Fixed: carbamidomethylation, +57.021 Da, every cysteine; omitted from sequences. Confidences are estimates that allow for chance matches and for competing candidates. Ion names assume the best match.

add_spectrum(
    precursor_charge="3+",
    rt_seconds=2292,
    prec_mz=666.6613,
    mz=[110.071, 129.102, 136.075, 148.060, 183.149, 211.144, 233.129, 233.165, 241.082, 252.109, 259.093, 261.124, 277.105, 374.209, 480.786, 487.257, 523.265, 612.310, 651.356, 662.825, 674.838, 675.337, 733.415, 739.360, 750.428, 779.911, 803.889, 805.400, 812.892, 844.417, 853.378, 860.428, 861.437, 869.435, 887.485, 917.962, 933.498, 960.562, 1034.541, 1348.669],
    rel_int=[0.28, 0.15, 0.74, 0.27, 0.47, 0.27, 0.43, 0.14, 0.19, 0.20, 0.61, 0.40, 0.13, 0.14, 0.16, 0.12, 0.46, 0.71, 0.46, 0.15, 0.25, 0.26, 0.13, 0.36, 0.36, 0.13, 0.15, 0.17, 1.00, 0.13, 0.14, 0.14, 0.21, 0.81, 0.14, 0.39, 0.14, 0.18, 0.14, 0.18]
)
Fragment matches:
y1+	148.060
y2+	277.105
y8+	933.498
y9+	1034.541
y12+	1348.669
y12++	674.838
y13++	739.360
y14++	812.892
y15++	869.435
y16++	917.962
y16+++	612.310
b2+	261.124
b3+	374.209
b15++	861.437
y2-H2O+	259.093
y14-H2O++	803.889
y15-H2O++	860.428
a2+	233.129
internal-PL-CO	183.149
internal-PL	211.144
internal-PLFE	487.257
immonium Y	136.075
y12++ M+1	675.337
Possible identities:
  YPLFEGQETGKKETIEE | 0.99
Mods: none
Calculated monoisotopic mass: 1996.9630 Da
Matched intensity: 70%
Backbone bonds with an ion: 9 of 16
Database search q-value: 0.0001
Species: Homo sapiens
Measured neutral mass: 1996.962 Da
Order taken from the database: G6-E8, G10-I15

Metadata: The biological material was derived from Homo sapiens. Conditions of this sample: strain: HAP1; material: cells; genotype: ADO knockout, transfected with JUNB-FLAG plasmid; health: chronic myelogenous leukemia derived cell line; treatment: non-targeting control siRNA; dose: 25 nM siRNA; medium: IMDM; extract: JUNB-FLAG immunoprecipitation (Flag-Trap), Arg-C digest. How were the spectra acquired? On Orbitrap Eclipse, using HCD.